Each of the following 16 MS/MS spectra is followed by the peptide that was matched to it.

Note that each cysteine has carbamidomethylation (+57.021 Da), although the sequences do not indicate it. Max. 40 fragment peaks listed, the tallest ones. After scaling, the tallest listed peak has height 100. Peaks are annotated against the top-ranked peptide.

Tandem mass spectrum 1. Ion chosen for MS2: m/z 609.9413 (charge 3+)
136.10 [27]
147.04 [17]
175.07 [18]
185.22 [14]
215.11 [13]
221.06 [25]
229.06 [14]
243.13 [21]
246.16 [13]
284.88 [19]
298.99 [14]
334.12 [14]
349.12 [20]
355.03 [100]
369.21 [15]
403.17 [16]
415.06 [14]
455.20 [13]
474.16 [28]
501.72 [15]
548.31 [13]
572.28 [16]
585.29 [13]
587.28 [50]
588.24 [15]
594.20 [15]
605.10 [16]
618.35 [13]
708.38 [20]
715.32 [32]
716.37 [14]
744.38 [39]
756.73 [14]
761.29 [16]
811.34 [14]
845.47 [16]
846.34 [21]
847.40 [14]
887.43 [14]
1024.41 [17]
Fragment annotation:
175.07  y1 +R
403.17  y3 +NN
474.16  y4 +A
587.28  y5 +I
715.32  y6 +Q
846.34  y7 +M
221.06  b2 +YG
548.31  b10-18^2
761.29  b14-18^2
588.24  y5 13C
716.37  y6 13C
847.40  y7 13C
Potential peptides:
  YGGNTSCIEMQIANNR: high, 90%

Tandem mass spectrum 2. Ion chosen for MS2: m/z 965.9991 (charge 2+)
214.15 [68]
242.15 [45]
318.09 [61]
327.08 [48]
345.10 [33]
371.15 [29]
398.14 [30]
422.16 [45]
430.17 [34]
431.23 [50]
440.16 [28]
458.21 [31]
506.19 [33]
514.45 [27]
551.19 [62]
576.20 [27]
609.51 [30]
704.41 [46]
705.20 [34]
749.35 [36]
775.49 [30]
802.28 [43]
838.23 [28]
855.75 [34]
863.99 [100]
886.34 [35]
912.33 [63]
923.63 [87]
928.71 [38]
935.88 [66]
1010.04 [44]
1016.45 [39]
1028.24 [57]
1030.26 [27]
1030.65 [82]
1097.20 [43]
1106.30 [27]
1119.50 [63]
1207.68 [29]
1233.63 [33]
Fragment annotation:
318.09  y3 +GNK
431.23  y4 +I
704.41  y6 +CL
775.49  y7 +A
1119.50  y10 +ESQ
242.15  b2 +QI
371.15  b3 +E
214.15  a2
Potential peptides:
  QIEGGTLIESQACLIGNK: high, 90%

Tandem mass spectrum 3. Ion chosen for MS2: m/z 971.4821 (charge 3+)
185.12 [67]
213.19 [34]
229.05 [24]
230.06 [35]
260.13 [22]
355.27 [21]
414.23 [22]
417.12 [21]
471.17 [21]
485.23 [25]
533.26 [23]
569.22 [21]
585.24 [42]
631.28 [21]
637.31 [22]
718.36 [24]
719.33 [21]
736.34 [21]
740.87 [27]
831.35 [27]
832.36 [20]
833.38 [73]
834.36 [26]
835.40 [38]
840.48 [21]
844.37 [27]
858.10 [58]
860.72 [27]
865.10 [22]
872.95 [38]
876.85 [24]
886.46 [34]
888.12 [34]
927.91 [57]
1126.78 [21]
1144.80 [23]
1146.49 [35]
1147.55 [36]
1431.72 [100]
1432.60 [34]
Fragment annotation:
260.13  y2 +IK
860.72  y15^2
858.10  y22^3
213.19  b2 +LV
471.17  b4 +EE
533.26  b9^2
740.87  b12^2 +EWT
355.27  y3-18
185.12  a2
Potential peptides:
  LVEEIFVHPEWTSDENSNNDIAIIK: high, 90%

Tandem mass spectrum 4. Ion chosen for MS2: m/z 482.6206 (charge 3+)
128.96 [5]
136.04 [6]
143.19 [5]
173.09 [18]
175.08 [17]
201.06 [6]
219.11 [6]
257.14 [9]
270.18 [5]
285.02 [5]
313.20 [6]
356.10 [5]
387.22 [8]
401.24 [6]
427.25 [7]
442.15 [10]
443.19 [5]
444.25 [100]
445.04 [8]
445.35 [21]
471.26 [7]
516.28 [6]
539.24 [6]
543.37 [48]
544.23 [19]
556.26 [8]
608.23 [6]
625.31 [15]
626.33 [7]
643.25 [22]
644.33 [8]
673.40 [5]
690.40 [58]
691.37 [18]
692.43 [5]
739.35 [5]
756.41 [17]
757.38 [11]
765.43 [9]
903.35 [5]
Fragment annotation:
175.08  y1 +R
387.22  y3 +IV
444.25  y4 +G
543.37  y5 +V
690.40  y6 +F
313.20  b3 +KLA
442.15  b4 +E
556.26  b5 +N
643.25  b6 +S
756.41  b7 +L
903.35  b8 +F
257.14  y2-17
427.25  y4-17
673.40  y6-17
539.24  b5-17
625.31  b6-18
739.35  b7-17
544.23  y5 13C
626.33  b6-18 13C
644.33  b6 13C
691.37  y6 13C
Potential peptides:
  KLAENSLFVGIVR: very high, 99%

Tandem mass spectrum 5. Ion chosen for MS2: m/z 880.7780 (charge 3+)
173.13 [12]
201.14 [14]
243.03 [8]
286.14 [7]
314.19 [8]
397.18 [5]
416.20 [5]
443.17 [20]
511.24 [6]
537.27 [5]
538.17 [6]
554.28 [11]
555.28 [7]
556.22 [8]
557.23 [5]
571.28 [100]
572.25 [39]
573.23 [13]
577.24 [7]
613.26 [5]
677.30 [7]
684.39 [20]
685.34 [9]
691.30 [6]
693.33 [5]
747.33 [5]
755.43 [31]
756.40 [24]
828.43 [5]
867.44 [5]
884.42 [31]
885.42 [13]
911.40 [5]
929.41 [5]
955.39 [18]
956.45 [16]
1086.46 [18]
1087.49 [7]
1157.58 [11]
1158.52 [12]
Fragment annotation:
571.28  y5
684.39  y6 +L
755.43  y7 +A
884.42  y8 +E
955.39  y9 +A
1086.46  y10 +M
1157.58  y11 +A
201.14  b2 +SI
314.19  b3 +L
443.17  b4 +E
556.22  b5 +I
613.26  b6 +G
554.28  y5-17
867.44  y8-17
173.13  a2
572.25  y5 13C
685.34  y6 13C
885.42  y8 13C
1087.49  y10 13C
Potential peptides:
  SILEIGMFTGYSALAMAEALPQNGR: very high, 99%

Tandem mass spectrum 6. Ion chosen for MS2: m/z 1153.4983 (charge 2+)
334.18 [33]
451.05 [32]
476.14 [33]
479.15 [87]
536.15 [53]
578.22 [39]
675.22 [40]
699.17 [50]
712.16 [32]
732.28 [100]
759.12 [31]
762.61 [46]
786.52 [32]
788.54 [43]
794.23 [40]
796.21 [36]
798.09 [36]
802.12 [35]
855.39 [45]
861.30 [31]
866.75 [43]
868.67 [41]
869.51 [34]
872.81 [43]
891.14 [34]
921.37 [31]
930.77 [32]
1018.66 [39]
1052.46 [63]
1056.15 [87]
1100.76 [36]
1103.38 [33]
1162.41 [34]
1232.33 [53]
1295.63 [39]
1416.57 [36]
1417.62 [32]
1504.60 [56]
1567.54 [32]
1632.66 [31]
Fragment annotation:
536.15  y5
796.21  y7 +M(+15.99)L
1052.46  y10 +GAQ
1295.63  y12 +QD
1567.54  y15 +SGQ
334.18  b3 +VM(+15.99)S
479.15  b4-18
Potential peptides:
  VM(+15.99)SYIESGQQDGAQM(+15.99)LCGGSR: high, 90%

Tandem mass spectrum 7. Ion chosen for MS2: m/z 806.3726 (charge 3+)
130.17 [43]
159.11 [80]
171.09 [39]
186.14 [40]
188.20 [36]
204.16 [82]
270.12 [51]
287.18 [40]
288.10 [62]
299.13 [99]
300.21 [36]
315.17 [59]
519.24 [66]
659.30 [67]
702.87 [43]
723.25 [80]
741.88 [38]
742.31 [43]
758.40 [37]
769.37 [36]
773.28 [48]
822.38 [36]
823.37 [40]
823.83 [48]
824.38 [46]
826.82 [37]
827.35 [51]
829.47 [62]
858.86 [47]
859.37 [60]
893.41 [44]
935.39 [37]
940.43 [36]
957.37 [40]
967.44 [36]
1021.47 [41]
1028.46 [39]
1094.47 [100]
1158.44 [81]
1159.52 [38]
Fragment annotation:
204.16  y2 +GK
519.24  y4 +WE
723.25  y6 +GM(+15.99)
822.38  y7 +V
893.41  y8 +A
1021.47  y9 +Q
1158.44  y10 +H
823.83  y14^2
859.37  y15^2 +A
171.09  b2 +LG
299.13  b3 +Q
186.14  y2-18
159.11  immonium W
1159.52  y10 13C
Potential peptides:
  LGQWSEAVDCIHQAVGM(+15.99)WEGK: very high, 99%

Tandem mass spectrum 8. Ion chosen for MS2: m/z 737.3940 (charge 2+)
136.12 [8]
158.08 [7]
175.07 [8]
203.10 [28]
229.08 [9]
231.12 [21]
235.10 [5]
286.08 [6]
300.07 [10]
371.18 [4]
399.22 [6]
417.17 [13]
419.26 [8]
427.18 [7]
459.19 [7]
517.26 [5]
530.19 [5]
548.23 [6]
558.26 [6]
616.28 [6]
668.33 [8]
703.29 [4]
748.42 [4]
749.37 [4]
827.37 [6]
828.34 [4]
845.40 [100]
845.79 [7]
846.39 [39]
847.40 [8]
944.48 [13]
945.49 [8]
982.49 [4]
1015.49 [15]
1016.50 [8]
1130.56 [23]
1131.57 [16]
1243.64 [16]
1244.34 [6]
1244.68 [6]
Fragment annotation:
175.07  y1 +R
419.26  y3 +MI
548.23  y4 +E
748.42  y6 +SI
845.40  y7 +P
944.48  y8 +V
1015.49  y9 +A
1130.56  y10 +D
1243.64  y11 +I
231.12  b2 +MV
459.19  b4 +ID
530.19  b5 +A
158.08  y1-17
827.37  y7-18
203.10  a2
945.49  y8 13C
1016.50  y9 13C
1131.57  y10 13C
Potential peptides:
  MVIDAVPSIEMIR: very high, 99%

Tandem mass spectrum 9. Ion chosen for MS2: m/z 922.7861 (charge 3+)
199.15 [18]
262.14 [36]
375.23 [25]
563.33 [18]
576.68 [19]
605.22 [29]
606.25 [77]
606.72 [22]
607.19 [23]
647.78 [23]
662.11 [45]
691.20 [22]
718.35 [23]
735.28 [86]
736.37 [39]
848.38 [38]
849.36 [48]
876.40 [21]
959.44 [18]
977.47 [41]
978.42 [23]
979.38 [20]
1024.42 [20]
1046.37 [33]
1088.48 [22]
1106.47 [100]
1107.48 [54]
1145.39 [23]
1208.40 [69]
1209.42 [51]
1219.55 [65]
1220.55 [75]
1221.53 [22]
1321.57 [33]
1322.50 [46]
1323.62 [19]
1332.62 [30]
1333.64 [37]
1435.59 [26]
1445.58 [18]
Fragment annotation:
262.14  y2 +SR
375.23  y3 +L
606.25  y5 +CA
735.28  y6 +E
848.38  y7 +L
977.47  y8 +E
1106.47  y9 +E
1219.55  y10 +L
1332.62  y11 +I
1445.58  y12 +L
576.68  b11^2
1208.40  b12 +G
605.22  b12^2
1321.57  b13 +I
959.44  y8-18
876.40  b8-18
1088.48  y20^2 or y9-18
736.37  y6 13C
978.42  y8 13C
1107.48  y9 13C
1209.42  b12 13C
Potential peptides:
  DRDGFVM(+15.99)GEGAGILILEELECALSR: very high, 99%

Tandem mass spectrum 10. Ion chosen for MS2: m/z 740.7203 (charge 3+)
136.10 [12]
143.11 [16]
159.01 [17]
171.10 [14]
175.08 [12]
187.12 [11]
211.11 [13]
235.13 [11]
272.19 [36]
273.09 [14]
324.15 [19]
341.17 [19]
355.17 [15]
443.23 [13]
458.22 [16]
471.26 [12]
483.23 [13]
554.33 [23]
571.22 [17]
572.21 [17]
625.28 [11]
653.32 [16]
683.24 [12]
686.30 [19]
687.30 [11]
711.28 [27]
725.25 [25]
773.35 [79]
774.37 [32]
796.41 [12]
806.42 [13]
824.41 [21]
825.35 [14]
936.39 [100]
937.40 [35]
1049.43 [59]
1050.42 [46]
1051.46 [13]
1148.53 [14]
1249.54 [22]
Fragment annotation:
175.08  y1 +R
272.19  y2 +P
458.22  y3 +W
572.21  y4 +N
686.30  y5 +N
773.35  y6 +S
936.39  y7 +Y
1049.43  y8 +I
1148.53  y9 +V
1249.54  y10 +T
625.28  y10^2
143.11  b2 +AA
711.28  b8
824.41  b9 +L
554.33  y4-18
483.23  b6-18
806.42  b9-18
796.41  a9
136.10  immonium Y
159.01  immonium W
687.30  y5 13C
774.37  y6 13C
937.40  y7 13C
1050.42  y8 13C
Potential peptides:
  AAGETAPLLFTVIYSNNWPR: very high, 99%

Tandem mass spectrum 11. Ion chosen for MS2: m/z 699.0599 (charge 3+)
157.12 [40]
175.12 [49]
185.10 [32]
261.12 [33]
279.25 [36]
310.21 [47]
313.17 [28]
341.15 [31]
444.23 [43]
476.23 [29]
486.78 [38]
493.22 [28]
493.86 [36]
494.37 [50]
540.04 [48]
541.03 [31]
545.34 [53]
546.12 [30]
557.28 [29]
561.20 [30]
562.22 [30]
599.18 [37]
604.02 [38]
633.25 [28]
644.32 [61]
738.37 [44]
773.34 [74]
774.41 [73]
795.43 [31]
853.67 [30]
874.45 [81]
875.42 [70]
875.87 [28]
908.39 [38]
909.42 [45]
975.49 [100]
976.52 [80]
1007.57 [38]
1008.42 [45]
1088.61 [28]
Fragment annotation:
175.12  y1 +R
545.34  y4 +EQL
644.32  y5 +V
773.34  y6 +E
874.45  y7 +T
975.49  y8 +T
1088.61  y9 +I
310.21  b3 +LPV
494.37  b5 +IA
738.37  b7 +ED
1007.57  b10 +LGV
561.20  b11^2 +I
157.12  y1-18
476.23  b5-18
Potential peptides:
  LPVIAEDLGVITTEVEQLR: very high, 99%

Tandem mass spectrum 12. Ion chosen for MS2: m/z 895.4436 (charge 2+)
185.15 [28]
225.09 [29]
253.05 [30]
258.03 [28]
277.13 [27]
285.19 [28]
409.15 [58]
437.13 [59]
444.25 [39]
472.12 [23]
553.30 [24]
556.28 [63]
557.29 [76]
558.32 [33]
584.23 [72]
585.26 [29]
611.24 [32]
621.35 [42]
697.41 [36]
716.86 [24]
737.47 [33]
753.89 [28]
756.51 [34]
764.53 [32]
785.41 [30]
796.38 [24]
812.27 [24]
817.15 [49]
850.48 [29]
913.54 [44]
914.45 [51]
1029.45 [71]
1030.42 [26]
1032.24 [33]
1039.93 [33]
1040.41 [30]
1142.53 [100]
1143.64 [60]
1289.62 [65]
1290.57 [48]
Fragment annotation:
621.35  y5
185.15  b2 +IA
437.13  b4 +DH
584.23  b5 +F
697.41  b6 +I
812.27  b7 +D
556.28  a5
585.26  b5 13C
Potential peptides:
  IADHFIDELDLSVM(+15.99)R: high, 90%

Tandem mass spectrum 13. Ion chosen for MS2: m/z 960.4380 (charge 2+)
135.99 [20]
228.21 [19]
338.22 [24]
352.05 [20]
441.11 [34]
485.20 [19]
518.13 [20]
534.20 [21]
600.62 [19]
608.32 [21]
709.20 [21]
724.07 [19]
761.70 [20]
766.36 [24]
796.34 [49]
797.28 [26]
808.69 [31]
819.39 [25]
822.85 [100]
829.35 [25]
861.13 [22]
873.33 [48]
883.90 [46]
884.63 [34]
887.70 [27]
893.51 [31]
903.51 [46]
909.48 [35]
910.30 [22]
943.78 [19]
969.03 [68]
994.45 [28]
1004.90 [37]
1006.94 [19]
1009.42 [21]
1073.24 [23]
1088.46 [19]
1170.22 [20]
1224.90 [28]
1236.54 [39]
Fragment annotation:
709.20  y6
796.34  y7 +S
909.48  y8 +L
228.21  b2 +LN
485.20  b4 +QE
338.22  b3-18
994.45  b8-17
135.99  immonium Y
797.28  y7 13C
910.30  y8 13C
Potential peptides:
  LNQEAEYYLSQGDFDK: high, 90%

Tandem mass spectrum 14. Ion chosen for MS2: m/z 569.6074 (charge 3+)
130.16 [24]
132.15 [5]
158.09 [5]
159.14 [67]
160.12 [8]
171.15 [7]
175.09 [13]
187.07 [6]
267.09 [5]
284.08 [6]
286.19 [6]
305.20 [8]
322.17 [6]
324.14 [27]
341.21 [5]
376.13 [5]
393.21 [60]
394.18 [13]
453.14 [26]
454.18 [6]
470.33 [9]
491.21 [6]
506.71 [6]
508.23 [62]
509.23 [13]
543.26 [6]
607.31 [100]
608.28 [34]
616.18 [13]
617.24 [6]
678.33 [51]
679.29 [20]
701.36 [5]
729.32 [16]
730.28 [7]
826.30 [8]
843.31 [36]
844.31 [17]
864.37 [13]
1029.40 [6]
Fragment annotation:
175.09  y1 +R
322.17  y2 +F
393.21  y3 +A
508.23  y4 +D
607.31  y5 +V
678.33  y6 +A
864.37  y7 +W
324.14  b2 +WH
453.14  b3 +E
616.18  b4 +Y
729.32  b5 +L
843.31  b6 +N
1029.40  b7 +W
158.09  y1-17
305.20  y2-17
376.13  y3-17
491.21  y4-17
826.30  b6-17
701.36  a5
159.14  immonium W
394.18  y3 13C
454.18  b3 13C
509.23  y4 13C
608.28  y5 13C
617.24  b4 13C
679.29  y6 13C
730.28  b5 13C
844.31  b6 13C
Potential peptides:
  WHEYLNWAVDAFR: very high, 99%

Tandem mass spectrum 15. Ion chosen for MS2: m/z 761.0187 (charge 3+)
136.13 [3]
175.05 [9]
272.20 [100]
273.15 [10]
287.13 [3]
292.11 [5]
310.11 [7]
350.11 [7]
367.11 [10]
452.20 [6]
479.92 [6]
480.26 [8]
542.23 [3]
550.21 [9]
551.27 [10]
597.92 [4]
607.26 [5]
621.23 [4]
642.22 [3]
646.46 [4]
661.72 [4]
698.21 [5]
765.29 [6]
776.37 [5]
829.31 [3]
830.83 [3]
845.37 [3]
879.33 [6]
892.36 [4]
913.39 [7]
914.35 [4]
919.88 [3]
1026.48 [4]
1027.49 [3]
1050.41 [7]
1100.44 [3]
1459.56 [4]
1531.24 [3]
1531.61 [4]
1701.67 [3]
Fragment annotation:
175.05  y1 +R
272.20  y2 +P
621.23  y5 +HPD
913.39  y7 +YE
1026.48  y8 +L
310.11  b3 +DGH
367.11  b4 +G
480.26  b5 +L
551.27  b6 +A
698.21  b7 +F
845.37  b8 +F
1531.61  b14
830.83  b15^2 +E
892.36  y15-18^2
292.11  b3-18
1100.44  b11-18
452.20  a5
136.13  immonium Y
914.35  y7 13C
1027.49  y8 13C
Potential peptides:
  DGHGLAFFDGTHLYEHPDPR: very high, 99%

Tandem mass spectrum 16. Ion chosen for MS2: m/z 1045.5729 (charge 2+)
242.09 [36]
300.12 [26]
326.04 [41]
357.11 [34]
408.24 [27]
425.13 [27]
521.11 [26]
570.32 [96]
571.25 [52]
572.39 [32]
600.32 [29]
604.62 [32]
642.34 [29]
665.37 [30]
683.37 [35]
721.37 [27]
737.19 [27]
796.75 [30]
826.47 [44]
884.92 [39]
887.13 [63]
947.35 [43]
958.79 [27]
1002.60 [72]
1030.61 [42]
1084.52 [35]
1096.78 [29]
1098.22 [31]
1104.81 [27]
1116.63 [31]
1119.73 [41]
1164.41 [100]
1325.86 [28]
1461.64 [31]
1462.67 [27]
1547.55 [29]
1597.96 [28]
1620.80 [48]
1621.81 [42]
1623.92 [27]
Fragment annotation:
570.32  y5
683.37  y6 +I
1620.80  y16
242.09  b2 +IQ
665.37  y6-18
1621.81  y16 13C
Potential peptides:
  IQLDPGGNVIAQNSIPIGQR: high, 90%

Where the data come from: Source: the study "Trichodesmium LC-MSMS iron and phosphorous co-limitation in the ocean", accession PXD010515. Sample organism: Trichodesmium erythraeum IMS101. The sample: strain: IMS101. Digested with trypsin. These spectra were measured on Orbitrap Fusion. Low-resolution MS/MS; allow 0.5 m/z on fragment masses.